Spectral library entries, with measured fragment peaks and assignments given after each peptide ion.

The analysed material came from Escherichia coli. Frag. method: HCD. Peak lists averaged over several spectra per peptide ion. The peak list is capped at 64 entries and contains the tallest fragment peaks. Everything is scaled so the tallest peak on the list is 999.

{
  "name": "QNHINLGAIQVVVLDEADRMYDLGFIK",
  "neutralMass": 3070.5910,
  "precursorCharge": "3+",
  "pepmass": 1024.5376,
  "peaks": [[2003.993,89],[1883.964,135,"y16"],[1784.894,141,"y15"],[1775.869,83],[1685.825,146,"y14"],[1572.739,133,"y13"],[1457.712,114,"y12"],[1415.746,111],[1398.693,166],[1398.214,150],[1346.727,220,"y24++"],[1333.677,98],[1324.667,153,"b24-NH3++"],[1295.669,93,"b23-H2O++"],[1290.185,485,"y23++"],[1248.623,95],[1239.617,268,"y10-H2O"],[1239.123,141,"b22-H2O++"],[1233.165,163,"y22++"],[1176.629,395,"y21++"],[1148.608,99],[1142.603,110,"y9"],[1112.594,122,"y19++"],[1072.557,85,"b10-NH3"],[1056.045,91,"y18++"],[1018.867,999,"precursor-NH3+++"],[1018.536,441,"precursor-H2O+++"],[1012.862,149],[961.516,84,"b9"],[943.838,168,"y25+++"],[852.487,147],[848.438,94,"b8"],[831.412,126,"b8-NH3"],[827.431,373],[760.376,83,"b7-NH3"],[729.360,127,"y12++"],[720.379,116,"b6"],[703.355,201,"b6-NH3"],[692.396,96,"y6"],[638.350,83],[607.297,97,"b5"],[590.269,252,"b5-NH3"],[586.319,87,"b11-NH3++"],[577.374,522,"y5"],[571.806,141,"y9++"],[493.253,135,"b4"],[476.226,194,"b4-NH3"],[475.242,109,"b4-H2O"],[464.289,167,"y4"],[448.231,158],[397.209,89],[380.168,436,"b3"],[363.141,410,"b3-NH3"],[362.158,200,"b3-H2O"],[335.147,94],[260.197,257,"y2"],[251.150,114,"int. HI"],[244.130,163],[230.114,122],[229.156,143],[226.119,92],[225.099,90,"b2-H2O"],[223.156,113,"int. HI-CO"],[215.139,176]]
}
Probability correct: 99%